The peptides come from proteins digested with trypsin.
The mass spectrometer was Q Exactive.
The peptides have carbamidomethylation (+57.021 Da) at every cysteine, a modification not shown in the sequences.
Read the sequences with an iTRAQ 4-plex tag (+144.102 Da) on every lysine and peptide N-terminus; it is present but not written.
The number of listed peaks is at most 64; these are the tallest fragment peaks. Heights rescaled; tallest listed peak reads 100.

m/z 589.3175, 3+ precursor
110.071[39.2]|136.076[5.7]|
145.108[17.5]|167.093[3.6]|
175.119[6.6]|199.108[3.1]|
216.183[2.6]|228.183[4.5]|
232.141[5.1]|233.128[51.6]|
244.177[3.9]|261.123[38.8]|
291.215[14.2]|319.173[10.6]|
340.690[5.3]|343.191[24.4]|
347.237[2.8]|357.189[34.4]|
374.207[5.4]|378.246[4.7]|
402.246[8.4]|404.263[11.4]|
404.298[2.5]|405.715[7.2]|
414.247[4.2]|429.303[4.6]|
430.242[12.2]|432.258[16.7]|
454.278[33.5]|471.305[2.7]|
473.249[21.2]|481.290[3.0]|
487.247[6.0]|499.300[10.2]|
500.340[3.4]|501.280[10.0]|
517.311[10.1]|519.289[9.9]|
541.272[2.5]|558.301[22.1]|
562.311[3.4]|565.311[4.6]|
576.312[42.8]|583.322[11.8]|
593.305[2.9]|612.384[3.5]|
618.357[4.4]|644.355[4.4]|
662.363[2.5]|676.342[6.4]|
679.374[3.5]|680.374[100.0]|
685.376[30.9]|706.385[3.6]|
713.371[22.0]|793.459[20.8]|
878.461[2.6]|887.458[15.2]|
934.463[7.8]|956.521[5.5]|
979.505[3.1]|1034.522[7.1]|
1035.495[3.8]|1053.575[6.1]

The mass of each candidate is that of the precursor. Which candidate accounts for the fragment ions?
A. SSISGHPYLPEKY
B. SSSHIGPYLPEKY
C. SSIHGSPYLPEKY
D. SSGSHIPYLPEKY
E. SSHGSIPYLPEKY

Best fit: A
b and y ions matched: 16 for A, 13 for B, 14 for C, 13 for D and 13 for E.

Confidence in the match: confident, 99%
Assigned peaks: 110.071 [immonium H]; 136.076 [immonium Y]; 145.108 [cleaved tag]; 232.141 [b1]; 233.128 [int. PY-CO]; 261.123 [int. PY]; 319.173 [b2]; 340.690 [y4(2+)]; 357.189 [b6(2+)]; 374.207 [int. PYL]; 402.246 [int. EK]; 404.263 [a3]; 405.715 [b7(2+)]; 414.247 [b3-H2O]; 432.258 [b3]; 454.278 [y2]; 481.290 [int. PEK-H2O]; 487.247 [b8(2+)]; 499.300 [int. PEK]; 501.280 [b4-H2O]; 519.289 [b4]; 558.301 [b5-H2O]; 565.311 [y3-H2O]; 576.312 [b5]; 583.322 [y3]; 612.384 [int. LPEK]; 662.363 [y4-H2O]; 680.374 [y4]; 685.376 [a6]; 713.371 [b6]; 793.459 [y5]; 956.521 [y6]; 1053.575 [y7]